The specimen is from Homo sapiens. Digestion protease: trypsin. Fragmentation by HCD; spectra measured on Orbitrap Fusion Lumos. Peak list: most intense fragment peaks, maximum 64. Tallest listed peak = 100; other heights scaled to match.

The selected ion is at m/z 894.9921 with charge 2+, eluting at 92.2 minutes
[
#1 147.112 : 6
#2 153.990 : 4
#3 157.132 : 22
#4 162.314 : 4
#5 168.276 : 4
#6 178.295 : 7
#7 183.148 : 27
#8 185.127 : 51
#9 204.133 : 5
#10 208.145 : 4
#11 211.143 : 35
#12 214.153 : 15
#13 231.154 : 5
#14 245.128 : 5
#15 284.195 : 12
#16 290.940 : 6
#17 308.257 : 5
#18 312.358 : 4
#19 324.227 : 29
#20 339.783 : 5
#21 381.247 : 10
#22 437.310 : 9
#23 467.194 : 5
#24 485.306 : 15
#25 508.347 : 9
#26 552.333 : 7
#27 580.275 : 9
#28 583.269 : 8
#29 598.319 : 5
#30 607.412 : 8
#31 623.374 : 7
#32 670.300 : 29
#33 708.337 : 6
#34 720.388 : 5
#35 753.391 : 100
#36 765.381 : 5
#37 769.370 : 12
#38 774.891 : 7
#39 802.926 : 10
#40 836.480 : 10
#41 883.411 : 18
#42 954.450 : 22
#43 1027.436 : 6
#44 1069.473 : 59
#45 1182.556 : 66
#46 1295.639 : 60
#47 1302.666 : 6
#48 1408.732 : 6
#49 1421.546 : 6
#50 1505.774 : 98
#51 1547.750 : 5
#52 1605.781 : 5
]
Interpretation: AIVPILLDANVSTYD(cam)K [65%]; alternatively AIVPILLDANVSTYDK(cam) [10%]; alternatively something unlisted [25%]
The fragments leave the site open.
Measured neutral mass: 1787.970 Da
Peak annotations for the leading candidate: 147.112 = y1; 583.269 = y4; 670.300 = y5; 769.370 = y6; 883.411 = y7; 954.450 = y8; 1069.473 = y9; 1182.556 = y10; 1295.639 = y11; 1408.732 = y12; 1505.774 = y13; 753.391 = y13 2+; 802.926 = y14 2+; 185.127 = b2; 284.195 = b3; 381.247 = b4; 607.412 = b6; 157.132 = a2; 183.148 = int(PI-CO); 211.143 = int(PI); 324.227 = int(PIL); 437.310 = int(PILL); 552.333 = int(PILLD); 623.374 = int(PILLDA)